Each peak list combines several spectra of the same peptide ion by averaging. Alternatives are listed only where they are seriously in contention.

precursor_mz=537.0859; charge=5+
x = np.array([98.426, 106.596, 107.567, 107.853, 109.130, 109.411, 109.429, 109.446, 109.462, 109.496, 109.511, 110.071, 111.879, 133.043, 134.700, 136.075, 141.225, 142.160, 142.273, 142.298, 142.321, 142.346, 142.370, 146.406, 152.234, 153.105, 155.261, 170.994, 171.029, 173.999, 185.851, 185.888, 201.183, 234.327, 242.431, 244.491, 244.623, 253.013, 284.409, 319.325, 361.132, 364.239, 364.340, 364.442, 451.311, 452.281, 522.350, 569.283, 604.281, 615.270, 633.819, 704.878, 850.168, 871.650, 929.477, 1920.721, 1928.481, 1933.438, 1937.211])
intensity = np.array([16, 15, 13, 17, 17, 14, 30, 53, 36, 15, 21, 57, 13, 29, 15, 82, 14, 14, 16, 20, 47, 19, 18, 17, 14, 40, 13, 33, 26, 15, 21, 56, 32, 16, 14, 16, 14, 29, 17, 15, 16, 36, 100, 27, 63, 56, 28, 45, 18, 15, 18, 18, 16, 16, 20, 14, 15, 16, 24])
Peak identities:
* 451.311 = y1+
* 522.350 = y2+
* 452.281 = b1+
* 929.477 = b5+
* 633.819 = b8++
* 704.878 = b10++
* 110.071 = imm(H)
* 133.043 = imm(C(cam))
* 136.075 = imm(Y)
Best match: [iTRAQ8plex]-FYNAEIHSAAFC[Carbamidomethyl]LPSFAK[iTRAQ8plex] [90%]
Modifications: an iTRAQ 8-plex tag on the N-terminus, carbamidomethylation on C12 and an iTRAQ 8-plex tag on K18
Chemical formula: C111[13C]14H185N29[15N]2O32S
Theoretical neutral mass: 2680.3933 Da
Matched intensity: 24%
Bonds covered: 6 of 17
Protein: Spermidine synthase 1 (SPDSYN1, Q9ZUB3)
Location: 309-326
Organism: Arabidopsis thaliana
Residues whose order the peaks leave open: Y2-E5, I6-S8, F11-F16

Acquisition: Species of origin: Arabidopsis thaliana. The data were collected using HCD fragmentation.